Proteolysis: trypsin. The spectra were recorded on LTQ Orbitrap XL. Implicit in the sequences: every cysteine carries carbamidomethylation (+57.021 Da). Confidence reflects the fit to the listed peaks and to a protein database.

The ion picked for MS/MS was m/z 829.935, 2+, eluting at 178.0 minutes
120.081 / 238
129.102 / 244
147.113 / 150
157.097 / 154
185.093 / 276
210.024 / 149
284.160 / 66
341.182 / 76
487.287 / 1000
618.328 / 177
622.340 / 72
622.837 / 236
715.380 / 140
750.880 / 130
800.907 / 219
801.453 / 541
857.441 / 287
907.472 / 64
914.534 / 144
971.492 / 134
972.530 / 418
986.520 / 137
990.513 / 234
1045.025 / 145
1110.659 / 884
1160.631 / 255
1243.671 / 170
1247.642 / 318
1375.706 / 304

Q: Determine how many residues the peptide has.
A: 17 residues in total.

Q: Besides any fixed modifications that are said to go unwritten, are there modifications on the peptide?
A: No, none to report.

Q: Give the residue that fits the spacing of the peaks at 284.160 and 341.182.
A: A residue mass of 57.021, that of glycine (G), matches the observed gap of 57.022.

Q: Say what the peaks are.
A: 487.287 [y(5)+], 1247.642 [y(12)+], 1375.706 [y(14)+], 185.093 [b(2)+], 129.102 [y(1)-H2O+], 990.513 [y(9)+], 618.328 [y(6)+], 157.097 [a(2)+], 147.113 [y(1)+], 341.182 [b(4)+], 284.160 [b(3)+]

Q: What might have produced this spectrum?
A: SPVGASGLMQLMPATAK 99%

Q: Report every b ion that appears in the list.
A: b2, b3 and b4.